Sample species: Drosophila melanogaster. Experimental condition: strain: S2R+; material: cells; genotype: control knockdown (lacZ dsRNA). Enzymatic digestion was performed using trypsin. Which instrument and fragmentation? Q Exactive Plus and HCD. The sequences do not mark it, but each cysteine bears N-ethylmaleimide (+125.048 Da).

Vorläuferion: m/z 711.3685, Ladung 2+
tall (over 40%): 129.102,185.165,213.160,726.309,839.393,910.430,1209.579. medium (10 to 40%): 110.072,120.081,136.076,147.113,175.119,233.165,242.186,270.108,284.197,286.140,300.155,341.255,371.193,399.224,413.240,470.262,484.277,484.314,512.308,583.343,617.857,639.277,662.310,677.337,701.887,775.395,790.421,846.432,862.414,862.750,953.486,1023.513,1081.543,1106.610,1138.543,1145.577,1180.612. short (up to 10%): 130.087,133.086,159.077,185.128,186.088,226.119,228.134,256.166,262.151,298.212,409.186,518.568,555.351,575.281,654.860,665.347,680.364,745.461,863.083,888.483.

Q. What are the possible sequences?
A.
- LVADLALSTEM(ox)SR | firm, 99%

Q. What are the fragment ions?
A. 175.12 -> y1 | 185.13 -> int(LA) | 185.17 -> a2 | 213.16 -> b2 | 262.15 -> y2 | 284.20 -> b3 | 286.14 -> int(VAD) | 298.21 -> int(LAL) | 300.16 -> int(ADL) | 371.19 -> int(ADLA) | 399.22 -> b4 | 409.19 -> y3 | 413.24 -> int(DLAL) | 484.31 -> a5 | 512.31 -> b5 | 555.35 -> a6 | 575.28 -> y5-64 | 583.34 -> b6 | 639.28 -> y5 | 662.31 -> y6-64 | 726.31 -> y6 | 775.40 -> y7-64 | 839.39 -> y7 | 846.43 -> y8-64 | 910.43 -> y8 | 1023.51 -> y9 | 1138.54 -> y10 | 1145.58 -> y11-64 | 1209.58 -> y11

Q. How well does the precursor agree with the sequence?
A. The theoretical m/z is 711.3689, which gives an error of -0.5 ppm.

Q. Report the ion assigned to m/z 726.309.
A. The annotation at m/z 726.309 is y6, which stands for the last 6 residues (STEMSR), charge 1+.

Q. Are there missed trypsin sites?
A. Missed sites: 0.

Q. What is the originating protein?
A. RE02581p (Nrd1, Q5U158), residues 958 to 970.